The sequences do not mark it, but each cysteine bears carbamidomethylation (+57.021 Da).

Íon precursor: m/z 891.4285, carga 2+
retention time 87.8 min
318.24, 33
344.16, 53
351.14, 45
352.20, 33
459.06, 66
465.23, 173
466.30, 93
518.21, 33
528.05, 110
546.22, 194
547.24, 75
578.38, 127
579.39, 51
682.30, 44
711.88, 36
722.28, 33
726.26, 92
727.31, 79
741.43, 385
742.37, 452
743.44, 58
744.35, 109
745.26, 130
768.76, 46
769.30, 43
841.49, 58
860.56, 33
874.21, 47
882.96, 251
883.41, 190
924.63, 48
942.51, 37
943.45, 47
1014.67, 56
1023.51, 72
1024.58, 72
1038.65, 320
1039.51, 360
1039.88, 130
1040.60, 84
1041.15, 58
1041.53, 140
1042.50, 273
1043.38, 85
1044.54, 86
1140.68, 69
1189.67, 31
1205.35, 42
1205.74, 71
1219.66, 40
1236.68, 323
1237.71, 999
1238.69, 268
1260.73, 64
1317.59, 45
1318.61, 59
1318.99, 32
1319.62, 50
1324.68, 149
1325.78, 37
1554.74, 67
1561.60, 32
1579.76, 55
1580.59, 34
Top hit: VEDDSPTPTVYINFGK
Estimated confidence: 99%
Could also be: none close
Modified residues: none
Elemental formula: C80H120N18O28
Theoretical neutral mass: 1780.8519 Da
Protein: Galectin (AB1Y20_009356, A0AB34K1D5)
Location: 136-151
Order not fixed by the main ion series: V1-D3, P6-T7, F14-K16
Matched peaks:
b(3)	344.16
y(3)	351.14
b(4)	459.06
y(4)	465.23
a(5)	518.21
b(5)	546.22
b(5) 13C	547.24
y(5)	578.38
y(5) 13C	579.39
b(7)-H2O	726.26
y(6)	741.43
b(7)	744.35
b(8)	841.49
prec-NH3 2+	883.41
b(9)	942.51
b(10)-H2O	1023.51
y(9)	1038.65
b(10)	1041.53
y(11)-NH3	1219.66
y(11)	1236.68
b(12)	1317.59

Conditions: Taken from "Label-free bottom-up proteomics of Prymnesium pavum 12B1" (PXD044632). Organism: Prymnesium parvum. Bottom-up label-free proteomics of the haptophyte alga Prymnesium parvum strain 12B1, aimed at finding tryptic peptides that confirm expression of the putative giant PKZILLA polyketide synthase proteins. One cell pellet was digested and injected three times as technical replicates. Recorded for this sample: strain: 12B1; material: lyophilized cell pellet; extract: tryptic peptides (urea/SDS lysate). The protease used was trypsin. Setup: Orbitrap Fusion, CID. Fragment masses are of low resolution, good to about 0.5 m/z.